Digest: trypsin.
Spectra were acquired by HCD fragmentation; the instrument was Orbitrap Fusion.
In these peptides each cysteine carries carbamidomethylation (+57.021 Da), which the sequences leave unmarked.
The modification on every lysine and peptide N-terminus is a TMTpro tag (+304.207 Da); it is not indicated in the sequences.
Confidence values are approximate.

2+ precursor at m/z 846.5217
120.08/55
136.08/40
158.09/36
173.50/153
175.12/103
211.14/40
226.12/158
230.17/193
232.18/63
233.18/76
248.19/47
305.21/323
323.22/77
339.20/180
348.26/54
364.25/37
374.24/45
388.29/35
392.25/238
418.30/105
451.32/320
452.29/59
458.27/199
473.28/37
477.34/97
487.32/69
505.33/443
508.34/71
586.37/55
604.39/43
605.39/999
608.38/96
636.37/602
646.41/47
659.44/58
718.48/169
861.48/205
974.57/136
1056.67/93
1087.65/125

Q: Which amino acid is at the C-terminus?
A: K, that is, lysine.

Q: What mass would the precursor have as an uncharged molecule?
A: 1691.029 Da. Working: subtract the proton mass 1.00728 from the m/z, then multiply by 2.

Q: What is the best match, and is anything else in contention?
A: SLMPQIIPGK
Est. probability: 99%

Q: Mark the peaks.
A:
y1: 451.32
y2: 508.34
y3: 605.39
y4: 718.48
y7: 1056.67
b1: 392.25
b2: 505.33
b3: 636.37
b5: 861.48
b6: 974.57
b7: 1087.65
b2-H2O: 487.32
a1: 364.25
a2: 477.34
a3: 608.38
internal IP: 211.14
internal PQ: 226.12
internal PQI: 339.20
internal PQII: 452.29
cleaved tag: 305.21

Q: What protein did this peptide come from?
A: Protein O-mannosyl-transferase TMTC3 (Tmtc3, A6IG92), residues 513 to 522.

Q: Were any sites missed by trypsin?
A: It has none.

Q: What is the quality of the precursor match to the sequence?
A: Theory gives m/z 846.5223; the error is then -0.7 ppm.